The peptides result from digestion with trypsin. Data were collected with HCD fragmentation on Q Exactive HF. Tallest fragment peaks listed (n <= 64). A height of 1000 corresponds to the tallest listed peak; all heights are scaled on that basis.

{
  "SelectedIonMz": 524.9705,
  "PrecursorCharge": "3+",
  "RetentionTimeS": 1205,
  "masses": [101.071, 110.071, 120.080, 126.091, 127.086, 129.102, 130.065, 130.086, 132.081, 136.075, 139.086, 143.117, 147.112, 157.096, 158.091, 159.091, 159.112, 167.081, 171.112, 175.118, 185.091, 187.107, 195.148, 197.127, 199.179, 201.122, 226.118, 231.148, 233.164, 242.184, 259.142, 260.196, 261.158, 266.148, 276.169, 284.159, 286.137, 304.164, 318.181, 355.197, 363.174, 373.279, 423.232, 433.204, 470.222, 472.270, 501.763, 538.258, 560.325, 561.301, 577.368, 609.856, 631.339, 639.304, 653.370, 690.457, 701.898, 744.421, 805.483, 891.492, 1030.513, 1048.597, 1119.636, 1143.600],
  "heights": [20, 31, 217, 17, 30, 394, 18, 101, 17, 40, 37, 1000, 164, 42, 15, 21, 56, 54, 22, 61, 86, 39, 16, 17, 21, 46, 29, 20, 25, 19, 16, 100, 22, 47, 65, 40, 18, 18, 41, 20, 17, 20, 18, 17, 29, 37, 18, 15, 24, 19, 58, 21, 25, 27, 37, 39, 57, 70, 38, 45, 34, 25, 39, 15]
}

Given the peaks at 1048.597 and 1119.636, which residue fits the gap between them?
Observed difference: 71.039. Matching residue: alanine (A). Residue mass: 71.037.

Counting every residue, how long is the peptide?
Length: 14 residues.

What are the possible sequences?
[Carbamidomethyl]-LPSVADKDIGFILK
Certainty: strong, 90%

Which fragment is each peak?
147.11: y1 +K | 260.20: y2 +L | 373.28: y3 +I | 577.37: y5 +GF | 690.46: y6 +I | 805.48: y7 +D | 1048.60: y9 +DK | 1119.64: y10 +A | 560.33: y10 2+ | 609.86: y11 2+ +V | 653.37: y12 2+ +S | 701.90: y13 2+ +P | 171.11: b1 +[Carbamidomethyl]-L | 355.20: b3 +PS | 129.10: y1-H2O | 130.09: y1-NH3 | 242.18: y2-H2O | 143.12: a1 | 157.10: internal PS-CO | 159.11: internal SV-CO | 167.08: internal PS-H2O | 185.09: internal PS | 187.11: internal SV | 233.16: internal FI-CO | 261.16: internal FI | 266.15: internal PSV-H2O | 284.16: internal PSV | 286.14: internal VAD | 318.18: internal IGF | 433.20: internal DIGF | 470.22: internal PSVAD | 120.08: imm F

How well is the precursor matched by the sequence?
-1.7 ppm, based on a calculated m/z of 524.9714.

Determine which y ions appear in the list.
y1, y2, y3, y5, y6, y7, y9, y10, y11, y12 and y13.

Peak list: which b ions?
b1 and b3.